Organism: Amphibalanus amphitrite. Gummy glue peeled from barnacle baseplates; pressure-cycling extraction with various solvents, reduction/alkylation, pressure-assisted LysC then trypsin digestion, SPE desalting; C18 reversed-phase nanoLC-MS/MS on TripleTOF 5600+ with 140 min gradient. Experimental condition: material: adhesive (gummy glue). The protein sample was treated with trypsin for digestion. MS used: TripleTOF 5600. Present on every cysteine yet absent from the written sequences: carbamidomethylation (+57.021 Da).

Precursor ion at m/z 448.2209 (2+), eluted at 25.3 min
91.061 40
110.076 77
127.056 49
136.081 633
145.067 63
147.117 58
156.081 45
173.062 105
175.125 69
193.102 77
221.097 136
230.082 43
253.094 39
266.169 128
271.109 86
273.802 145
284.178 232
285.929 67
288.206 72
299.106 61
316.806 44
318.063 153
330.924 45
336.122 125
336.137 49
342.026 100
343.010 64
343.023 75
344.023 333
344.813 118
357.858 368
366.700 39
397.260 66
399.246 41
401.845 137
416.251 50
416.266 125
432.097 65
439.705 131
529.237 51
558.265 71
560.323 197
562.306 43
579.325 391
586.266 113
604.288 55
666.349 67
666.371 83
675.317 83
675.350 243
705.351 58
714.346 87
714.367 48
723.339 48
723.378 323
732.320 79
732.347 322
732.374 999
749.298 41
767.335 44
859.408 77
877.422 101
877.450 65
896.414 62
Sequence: YGDYLHK (prob. 99%)
Formula: C42H58N10O12; Precursor error: +4.1 ppm; Explained intensity: 37%; Neutral mass: 894.427 Da; Order taken from the database: none
Annotated peaks:
91.061 40 n/a
110.076 77 n/a
127.056 49 n/a
136.081 633 a1
145.067 63 n/a
147.117 58 y1
156.081 45 n/a
173.062 105 n/a
175.125 69 n/a
193.102 77 a2
221.097 136 b2
230.082 43 n/a
253.094 39 n/a
266.169 128 n/a
271.109 86 n/a
273.802 145 n/a
284.178 232 y2
285.929 67 n/a
288.206 72 n/a
299.106 61 n/a
316.806 44 n/a
318.063 153 n/a
330.924 45 n/a
336.122 125 b3
336.137 49 n/a
342.026 100 n/a
343.010 64 n/a
343.023 75 n/a
344.023 333 n/a
344.813 118 n/a
357.858 368 n/a
366.700 39 y6^2
397.260 66 y3
399.246 41 n/a
401.845 137 n/a
416.251 50 n/a
416.266 125 n/a
432.097 65 n/a
439.705 131 p-NH3^2
529.237 51 n/a
558.265 71 n/a
560.323 197 y4
562.306 43 n/a
579.325 391 n/a
586.266 113 n/a
604.288 55 n/a
666.349 67 n/a
666.371 83 n/a
675.317 83 n/a
675.350 243 y5
705.351 58 n/a
714.346 87 n/a
714.367 48 y6-H2O
723.339 48 n/a
723.378 323 n/a
732.320 79 n/a
732.347 322 n/a
732.374 999 y6
749.298 41 b6
767.335 44 n/a
859.408 77 n/a
877.422 101 n/a
877.450 65 n/a
896.414 62 n/a